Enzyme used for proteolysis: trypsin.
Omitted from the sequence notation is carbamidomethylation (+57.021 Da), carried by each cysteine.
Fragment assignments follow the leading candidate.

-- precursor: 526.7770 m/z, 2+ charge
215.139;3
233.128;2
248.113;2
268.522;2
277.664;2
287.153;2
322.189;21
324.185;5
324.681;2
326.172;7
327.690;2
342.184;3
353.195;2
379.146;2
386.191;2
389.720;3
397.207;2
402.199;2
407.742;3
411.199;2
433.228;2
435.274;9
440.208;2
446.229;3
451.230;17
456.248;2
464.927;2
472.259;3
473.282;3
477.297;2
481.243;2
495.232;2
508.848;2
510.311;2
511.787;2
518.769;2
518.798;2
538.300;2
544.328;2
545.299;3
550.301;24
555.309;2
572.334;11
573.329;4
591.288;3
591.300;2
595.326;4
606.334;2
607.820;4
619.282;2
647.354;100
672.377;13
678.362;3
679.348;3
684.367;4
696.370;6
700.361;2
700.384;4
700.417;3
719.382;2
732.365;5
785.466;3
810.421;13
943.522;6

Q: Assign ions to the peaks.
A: y2 +FR (322.19); y3 +E (451.23); y4 +V (550.30); y5 +P (647.35); y5²⁺ (324.19); y6 +Y (810.42); a2 (215.14); int(PVE) (326.17)

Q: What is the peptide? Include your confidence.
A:
- ELYPVEFR | 99%

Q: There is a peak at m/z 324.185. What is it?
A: Ion y5²⁺ is the peak at m/z 324.185: the last 5 residues (PVEFR), charge 2+.

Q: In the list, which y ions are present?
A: y2, y3, y4, y5 and y6.

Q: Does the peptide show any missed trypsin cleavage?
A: None.